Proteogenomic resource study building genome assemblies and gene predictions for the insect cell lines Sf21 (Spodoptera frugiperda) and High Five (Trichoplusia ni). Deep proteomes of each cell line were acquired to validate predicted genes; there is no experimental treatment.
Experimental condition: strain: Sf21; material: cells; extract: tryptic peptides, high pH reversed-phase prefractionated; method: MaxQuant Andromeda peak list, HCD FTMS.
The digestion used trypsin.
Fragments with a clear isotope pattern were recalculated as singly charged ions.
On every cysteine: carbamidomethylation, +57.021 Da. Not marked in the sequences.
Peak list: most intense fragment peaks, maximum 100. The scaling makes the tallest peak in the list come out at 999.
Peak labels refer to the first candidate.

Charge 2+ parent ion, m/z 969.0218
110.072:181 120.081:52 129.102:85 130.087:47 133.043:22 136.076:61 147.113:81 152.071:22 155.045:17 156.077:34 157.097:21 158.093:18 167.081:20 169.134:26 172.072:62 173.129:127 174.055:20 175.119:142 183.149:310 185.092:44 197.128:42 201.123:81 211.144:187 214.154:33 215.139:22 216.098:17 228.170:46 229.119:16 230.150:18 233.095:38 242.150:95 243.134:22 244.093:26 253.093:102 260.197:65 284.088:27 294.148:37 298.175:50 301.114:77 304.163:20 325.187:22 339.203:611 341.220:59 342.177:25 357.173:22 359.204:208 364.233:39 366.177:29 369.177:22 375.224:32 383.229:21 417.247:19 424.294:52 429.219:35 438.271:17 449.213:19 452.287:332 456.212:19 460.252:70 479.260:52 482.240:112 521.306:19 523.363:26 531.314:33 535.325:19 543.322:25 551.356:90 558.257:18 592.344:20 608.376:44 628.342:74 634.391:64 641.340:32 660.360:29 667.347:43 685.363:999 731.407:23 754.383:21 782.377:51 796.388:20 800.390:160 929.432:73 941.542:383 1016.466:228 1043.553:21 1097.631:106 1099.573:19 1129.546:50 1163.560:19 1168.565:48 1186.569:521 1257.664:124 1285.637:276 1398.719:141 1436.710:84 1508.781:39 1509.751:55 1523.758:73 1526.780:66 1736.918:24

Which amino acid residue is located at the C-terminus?
Arginine, written R.

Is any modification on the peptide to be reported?
Yes, this peptide has deamidation on N12.

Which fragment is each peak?
y1 +R	175.119
y3 +PS	359.204
y4 +T	460.252
y6 +PA	628.342
y7 +G	685.363
y8 +N(deam)	800.390
y9 +E	929.432
y10 +S	1016.466
y11 +L	1129.546
y12 +G	1186.569
y13 +V	1285.637
y14 +L	1398.719
y15 +Q	1526.780
y17 +PI	1736.918
b2 +TV	201.123
b3 +P	298.175
y1-NH3	158.093
y3-NH3	342.177
y7-H2O	667.347
y8-H2O	782.377
y9-H2O++	456.212
y12-H2O	1168.565
y15-H2O	1508.781
y15-NH3	1509.751
b5-H2O	521.306
b6-H2O	634.391
a2	173.129
VG-CO internal	129.102
VG internal	157.097
PS-H2O internal	167.081
VP-CO internal	169.134
PI-CO internal	183.149
PS internal	185.092
VP internal	197.128
PI internal	211.144
IQ-CO internal	214.154
IQ internal	242.150
PIQ internal	339.203
QLV internal	341.220
VPIQ internal	438.271
PIQL internal	452.287
PIQLV internal	551.356
PIQLVG internal	608.376

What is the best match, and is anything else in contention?
  TVPIQLVGLSEN(deam)GPATPSR, 0.99

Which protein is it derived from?
SFRICE_003375 (SFRICE_003375, A0A2H1V9S4, Spodoptera frugiperda), residues 101 to 119 (not unique: other genes encoding it, 1).

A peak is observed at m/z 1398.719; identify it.
The peak at m/z 1398.719 is y14: the last 14 residues (LVGLSENGPATPSR), charge 1+.

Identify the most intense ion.
That's y7 at m/z 685.363, in other words the last 7 residues (GPATPSR), charge 1+.